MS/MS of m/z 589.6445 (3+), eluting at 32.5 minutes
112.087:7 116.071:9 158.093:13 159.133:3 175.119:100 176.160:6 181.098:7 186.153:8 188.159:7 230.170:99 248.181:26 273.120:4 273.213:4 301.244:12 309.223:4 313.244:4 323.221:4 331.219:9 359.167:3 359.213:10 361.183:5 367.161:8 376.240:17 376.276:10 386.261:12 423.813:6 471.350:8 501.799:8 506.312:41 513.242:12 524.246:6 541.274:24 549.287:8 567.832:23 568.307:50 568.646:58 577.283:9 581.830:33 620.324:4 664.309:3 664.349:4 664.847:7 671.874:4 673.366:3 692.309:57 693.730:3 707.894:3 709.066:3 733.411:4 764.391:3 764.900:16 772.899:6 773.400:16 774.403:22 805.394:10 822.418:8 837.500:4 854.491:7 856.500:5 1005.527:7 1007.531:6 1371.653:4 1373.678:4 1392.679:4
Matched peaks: y1 +R at 175.119; y3 +AD at 361.183; y3^2 at 181.098; b1 +[+229.1629]-E at 359.213; b2 +W[+31.9898] at 577.283; b3 +D at 692.309; b4 +L at 805.394; b5^2 +K[+229.1629] at 581.830; y1-17 at 158.093; y2-17 at 273.120; y5-64 at 541.274; a1 at 331.219; a2 at 549.287; a3 at 664.309; prec-64^3 at 568.307; imm. R-17 at 112.087; intact tag at 230.170; prec-64^3 13C at 568.646
Likeliest peptide: [+229.1629]-EW[+31.9898]DLK[+229.1629]PM[+15.9949]ADR
Assignment confidence: 85%
Next best: [+229.1629]-EW[+31.9898]DLK[+229.1629]P[+15.9949]MADR [5%]
Too few site-determining ions to place the modification firmly.
Mods: a TMT 6/10/11-plex tag on the N-terminus, dioxidation on W2, a TMT 6/10/11-plex tag on K5 and oxidation on M7
Precursor mass error: +2.4 ppm
Explained intensity: 56%
Bonds covered: 7 of 9
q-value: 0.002

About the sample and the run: This sample is of Mus musculus origin. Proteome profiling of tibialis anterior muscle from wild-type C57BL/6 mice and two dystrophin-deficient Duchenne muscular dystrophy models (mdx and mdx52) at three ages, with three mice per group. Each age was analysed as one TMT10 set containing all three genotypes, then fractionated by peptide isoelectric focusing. Recorded for this sample: strain: C57BL/6 background; material: tibialis anterior muscle; health: mixed: healthy and Duchenne muscular dystrophy models; time: 80 weeks of age; multiplexed genotypes: wild type, mdx, mdx52 (3 mice each); fraction: IEF fraction 49. Cleavage enzyme: trypsin. Acquired on Q Exactive with HCD.